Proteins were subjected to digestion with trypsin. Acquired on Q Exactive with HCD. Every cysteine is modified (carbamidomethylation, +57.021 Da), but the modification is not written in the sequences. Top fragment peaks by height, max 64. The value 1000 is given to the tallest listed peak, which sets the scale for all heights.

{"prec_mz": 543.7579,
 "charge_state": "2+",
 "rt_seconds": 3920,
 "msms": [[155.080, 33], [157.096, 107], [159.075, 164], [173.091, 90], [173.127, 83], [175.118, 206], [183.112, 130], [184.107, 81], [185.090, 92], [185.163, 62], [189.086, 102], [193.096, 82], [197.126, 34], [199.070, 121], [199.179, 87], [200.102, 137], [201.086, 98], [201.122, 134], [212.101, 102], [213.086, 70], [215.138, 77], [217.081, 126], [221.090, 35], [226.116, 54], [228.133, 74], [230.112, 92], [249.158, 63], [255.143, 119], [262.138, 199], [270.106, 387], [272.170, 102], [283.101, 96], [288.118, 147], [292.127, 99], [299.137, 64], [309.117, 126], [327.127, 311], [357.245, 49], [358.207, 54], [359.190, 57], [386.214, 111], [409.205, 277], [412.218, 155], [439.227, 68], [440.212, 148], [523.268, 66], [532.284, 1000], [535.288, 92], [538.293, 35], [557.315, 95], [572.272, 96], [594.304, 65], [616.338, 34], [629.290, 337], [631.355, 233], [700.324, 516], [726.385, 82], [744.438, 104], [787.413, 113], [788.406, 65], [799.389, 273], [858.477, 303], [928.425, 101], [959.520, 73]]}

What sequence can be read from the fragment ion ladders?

From precursor m/z 543.7579 and charge 2+, the neutral mass comes to 1085.501 Da.

Stepping through the y ions from the C-terminus, beginning from water plus a proton (19.018):
y2 262.138: +243.120 = a gap that could be D + K, or G + W, or R + S
y3 409.205: +147.067 = F
y4 572.272: +163.067 = Y
y5 629.290: +57.018 = G
y6 700.324: +71.034 = A
y7 799.389: +99.065 = V
y8 928.425: +129.036 = E
Subtracting the last y ion from MH+: 158.08 = a gap that could be A + S, or G + T

Stepping through the b ions from the N-terminus, beginning from a proton (1.007):
b2 159.075: +158.068 = a gap that could be A + S, or G + T
b3 288.118: +129.043 = E

Combined: [158.068 Da]EVAGYF[243.120 Da]. These steps give only the mass of each gap.

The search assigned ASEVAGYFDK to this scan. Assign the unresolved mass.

- AS: calculated 158.069, observed 158.068
- DK: calculated 243.122, observed 243.120
Peptide mass: 1085.503 Da (calculated).

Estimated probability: 0.99
Peak assignments:
- b2+, 159.075
- internal-VAG, 228.133
- y2+, 262.138
- b3-H2O+, 270.106
- b3+, 288.118
- internal-AGY, 292.127
- y3+, 409.205
- b5-H2O+, 440.212
- y4+, 572.272
- y5+, 629.290
- y6+, 700.324
- y7+, 799.389
- y8+, 928.425